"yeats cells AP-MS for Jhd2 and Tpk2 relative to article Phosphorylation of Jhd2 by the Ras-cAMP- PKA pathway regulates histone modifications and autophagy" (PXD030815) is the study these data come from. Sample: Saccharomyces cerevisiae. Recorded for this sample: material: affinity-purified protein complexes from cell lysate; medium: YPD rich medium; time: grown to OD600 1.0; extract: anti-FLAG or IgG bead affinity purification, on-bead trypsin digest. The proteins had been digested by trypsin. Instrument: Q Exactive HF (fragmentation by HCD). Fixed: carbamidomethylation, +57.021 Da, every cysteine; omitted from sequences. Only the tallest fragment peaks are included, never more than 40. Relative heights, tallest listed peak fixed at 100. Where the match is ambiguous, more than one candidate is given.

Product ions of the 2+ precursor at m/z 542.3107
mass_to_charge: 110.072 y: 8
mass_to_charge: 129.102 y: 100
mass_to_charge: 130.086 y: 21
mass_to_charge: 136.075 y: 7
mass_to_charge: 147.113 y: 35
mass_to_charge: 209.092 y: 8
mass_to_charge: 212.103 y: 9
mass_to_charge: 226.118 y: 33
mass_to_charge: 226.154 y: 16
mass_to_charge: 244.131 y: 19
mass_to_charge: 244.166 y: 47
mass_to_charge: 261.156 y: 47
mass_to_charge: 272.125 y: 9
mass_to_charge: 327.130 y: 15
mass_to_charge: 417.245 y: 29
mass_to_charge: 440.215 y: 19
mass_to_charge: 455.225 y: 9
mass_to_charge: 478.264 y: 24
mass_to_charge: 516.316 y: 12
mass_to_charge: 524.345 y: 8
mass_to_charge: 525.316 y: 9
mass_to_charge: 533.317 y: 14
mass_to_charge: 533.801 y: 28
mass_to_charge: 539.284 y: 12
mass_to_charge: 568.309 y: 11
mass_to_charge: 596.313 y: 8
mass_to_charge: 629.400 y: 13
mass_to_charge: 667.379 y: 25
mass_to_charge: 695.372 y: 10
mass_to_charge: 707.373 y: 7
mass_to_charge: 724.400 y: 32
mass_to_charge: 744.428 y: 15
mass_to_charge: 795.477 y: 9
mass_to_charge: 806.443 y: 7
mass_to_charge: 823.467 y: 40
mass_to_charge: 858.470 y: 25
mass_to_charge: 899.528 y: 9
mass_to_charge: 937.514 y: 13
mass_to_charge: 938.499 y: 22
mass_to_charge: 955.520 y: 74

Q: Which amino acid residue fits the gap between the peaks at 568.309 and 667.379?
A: The difference is 99.070, which corresponds to valine (V), residue mass 99.068.

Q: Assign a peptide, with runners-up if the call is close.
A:
* KPNDLVGVNK (very strong)

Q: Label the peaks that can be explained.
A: 147.11: y1, 261.16: y2, 417.25: y4, 516.32: y5, 629.40: y6, 744.43: y7, 858.47: y8, 955.52: y9, 478.26: y9++, 226.15: b2, 455.23: b4, 568.31: b5, 667.38: b6, 724.40: b7, 823.47: b8, 937.51: b9, 129.10: y1-H2O, 130.09: y1-NH3, 244.13: y2-NH3, 938.50: y9-NH3, 707.37: b7-NH3, 806.44: b8-NH3, 795.48: a8, 533.80: prec-NH3++, 212.10: PN internal, 327.13: PND internal, 440.22: PNDL internal, 539.28: PNDLV internal

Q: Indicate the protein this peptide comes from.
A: 26S proteasome regulatory subunit 6A (RPT5, P33297), residues 141 to 150.